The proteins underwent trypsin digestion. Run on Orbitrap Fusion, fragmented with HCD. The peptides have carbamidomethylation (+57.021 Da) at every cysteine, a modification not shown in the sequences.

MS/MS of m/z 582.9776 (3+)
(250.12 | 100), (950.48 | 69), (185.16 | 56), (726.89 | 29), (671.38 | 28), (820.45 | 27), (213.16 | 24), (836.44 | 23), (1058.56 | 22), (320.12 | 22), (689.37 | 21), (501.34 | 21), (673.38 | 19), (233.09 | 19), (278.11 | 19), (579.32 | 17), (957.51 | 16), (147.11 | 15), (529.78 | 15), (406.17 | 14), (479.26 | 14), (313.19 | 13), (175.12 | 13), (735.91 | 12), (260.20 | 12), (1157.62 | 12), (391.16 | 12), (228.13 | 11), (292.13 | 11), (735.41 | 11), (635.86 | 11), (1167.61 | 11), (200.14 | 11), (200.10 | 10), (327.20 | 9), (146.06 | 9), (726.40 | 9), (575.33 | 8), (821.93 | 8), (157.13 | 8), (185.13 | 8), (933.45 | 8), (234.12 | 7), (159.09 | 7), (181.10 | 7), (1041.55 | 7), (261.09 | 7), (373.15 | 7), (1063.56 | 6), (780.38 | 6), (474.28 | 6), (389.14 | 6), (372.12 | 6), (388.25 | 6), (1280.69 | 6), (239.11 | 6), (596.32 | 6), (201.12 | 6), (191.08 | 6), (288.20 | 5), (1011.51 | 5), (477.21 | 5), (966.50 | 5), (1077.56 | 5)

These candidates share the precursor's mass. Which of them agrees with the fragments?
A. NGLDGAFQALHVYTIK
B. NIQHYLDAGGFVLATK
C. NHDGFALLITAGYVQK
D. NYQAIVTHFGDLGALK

It is D, NYQAIVTHFGDLGALK. Matches among the b and y ions: 2 for A, 2 for B, 1 for C and 18 for D.

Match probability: 0.99
Peak assignments:
a2 250.12
y14-17^2+ 726.89
y13^2+ 671.38
y8 820.45
y10 1058.56
int. FGD 320.12
y5 501.34
y7 673.38
b2 278.11
y11^2+ 579.32
y9 957.51
y1 147.11
y10^2+ 529.78
b3 406.17
y9^2+ 479.26
int. QAI 313.19
y14^2+ 13C 735.91
y2 260.20
y11 1157.62
int. YQ 292.13
y14^2+ 735.41
y12^2+ 635.86
int. QA 200.10
y14-18^2+ 726.40
int. AI-28 157.13
int. AI 185.13
b2-17 261.09
b3-17 389.14
y4 388.25
int. TH 239.11
int. VT 201.12
b4 477.21
Probably mixed in: VLNFNTWIR [z=2] - y1 175.12, b2 213.16, y2 288.20, b3 327.20, y3 474.28, y4 575.33, y5 689.37, y6 836.44, y7 950.48, y8 1063.56